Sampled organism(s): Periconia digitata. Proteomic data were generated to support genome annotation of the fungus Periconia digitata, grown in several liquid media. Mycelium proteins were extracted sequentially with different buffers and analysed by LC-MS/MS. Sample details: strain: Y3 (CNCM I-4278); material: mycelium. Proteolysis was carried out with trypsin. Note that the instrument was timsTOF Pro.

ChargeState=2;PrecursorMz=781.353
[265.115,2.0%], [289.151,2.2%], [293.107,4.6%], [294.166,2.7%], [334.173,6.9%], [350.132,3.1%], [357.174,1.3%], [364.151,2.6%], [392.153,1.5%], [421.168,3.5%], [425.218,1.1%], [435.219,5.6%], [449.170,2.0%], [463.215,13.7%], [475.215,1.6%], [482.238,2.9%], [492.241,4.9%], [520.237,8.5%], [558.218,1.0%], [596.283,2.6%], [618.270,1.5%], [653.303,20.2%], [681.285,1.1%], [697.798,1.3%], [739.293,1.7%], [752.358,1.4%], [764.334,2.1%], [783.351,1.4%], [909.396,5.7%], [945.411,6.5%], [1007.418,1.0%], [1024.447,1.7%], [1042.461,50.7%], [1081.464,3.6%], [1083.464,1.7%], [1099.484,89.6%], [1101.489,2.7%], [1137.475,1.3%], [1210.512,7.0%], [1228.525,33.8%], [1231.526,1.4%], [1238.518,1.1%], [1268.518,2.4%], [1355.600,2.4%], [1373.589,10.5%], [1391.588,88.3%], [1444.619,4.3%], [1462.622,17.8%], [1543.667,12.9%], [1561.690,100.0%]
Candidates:
  VAYEGPYEGNGMFK (confidence 0.99)
PTMs: none | Matched intensity: 91% | Species: Periconia digitata | Observed mass: 1560.691 Da
Peak identities: 1561.690 is precursor; 1099.484 is y10; 1391.588 is y12; 1042.461 is y9; 1228.525 is y11; 653.303 is y6; 1462.622 is y13; 463.215 is b4; 1373.589 is y12-18; 520.237 is b5; 1210.512 is y11-18; 334.173 is b3; 945.411 is y8; 909.396 is b8; 435.219 is a4; 492.241 is a5; 1444.619 is y13-18; 1081.464 is y10-18; 421.168 is AYEG internal; 350.132 is YEG internal; 482.238 is y4; 596.283 is y5; 364.151 is AYE internal; 1268.518 is b12; 764.334 is y7-18; 1024.447 is y9-18; 1137.475 is b11; 425.218 is y3